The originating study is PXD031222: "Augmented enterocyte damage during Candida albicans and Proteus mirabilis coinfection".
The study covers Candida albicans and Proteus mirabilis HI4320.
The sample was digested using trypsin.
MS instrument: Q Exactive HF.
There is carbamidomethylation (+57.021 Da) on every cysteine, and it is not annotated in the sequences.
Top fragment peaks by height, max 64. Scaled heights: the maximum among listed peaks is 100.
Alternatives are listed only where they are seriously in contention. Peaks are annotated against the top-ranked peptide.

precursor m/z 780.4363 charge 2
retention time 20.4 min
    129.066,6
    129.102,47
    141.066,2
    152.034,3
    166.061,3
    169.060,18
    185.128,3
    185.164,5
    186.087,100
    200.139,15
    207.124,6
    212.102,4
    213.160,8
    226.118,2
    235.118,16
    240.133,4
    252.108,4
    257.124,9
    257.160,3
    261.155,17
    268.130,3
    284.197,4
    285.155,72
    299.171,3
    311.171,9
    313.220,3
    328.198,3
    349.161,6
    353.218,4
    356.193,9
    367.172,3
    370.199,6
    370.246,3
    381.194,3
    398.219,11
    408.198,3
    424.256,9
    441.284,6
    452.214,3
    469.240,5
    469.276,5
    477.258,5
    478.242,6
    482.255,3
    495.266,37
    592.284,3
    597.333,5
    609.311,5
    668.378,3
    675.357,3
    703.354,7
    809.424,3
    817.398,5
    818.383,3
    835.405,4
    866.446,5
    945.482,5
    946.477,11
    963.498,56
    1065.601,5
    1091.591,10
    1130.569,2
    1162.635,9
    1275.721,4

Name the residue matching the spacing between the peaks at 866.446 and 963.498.
The spacing comes out at 97.052. That corresponds to proline (P), residue mass 97.053.

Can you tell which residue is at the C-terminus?
K, that is, lysine.

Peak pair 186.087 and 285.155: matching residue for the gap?
The spacing of 99.068 matches valine (V), whose residue mass is 99.068.

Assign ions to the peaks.
261.16: y2 +NK, 495.27: y4 +PH, 609.31: y5 +N, 809.42: y7 +SI, 866.45: y8 +G, 963.50: y9 +P, 482.26: y9^2, 1091.59: y10 +K, 1275.72: y12 +LA, 186.09: b2 +GQ, 285.16: b3 +V, 469.28: b5 +LA, 1065.60: b11, 129.10: y1-H2O, 477.26: y4-H2O, 478.24: y4-NH3, 592.28: y5-NH3, 945.48: y9-H2O, 946.48: y9-NH3, 169.06: b2-NH3, 268.13: b3-NH3, 257.16: a3, 441.28: a5, 185.13: int. LA, 185.16: int. VL-CO, 200.14: int. AK, 207.12: int. PH-CO, 212.10: int. NP, 213.16: int. VL, 235.12: int. PH, 252.11: int. HN, 284.20: int. VLA, 313.22: int. LAK, 349.16: int. NPH, 469.24: int. PGSIN

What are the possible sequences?
1. GQVLAKPGSINPHNK - firm

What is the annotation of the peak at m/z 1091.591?
The annotation at m/z 1091.591 is y10, which stands for the last 10 residues (KPGSINPHNK), charge 1+.

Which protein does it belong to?
Elongation factor Tu (tufB, B4F1I0, Proteus mirabilis), residues 290 to 304.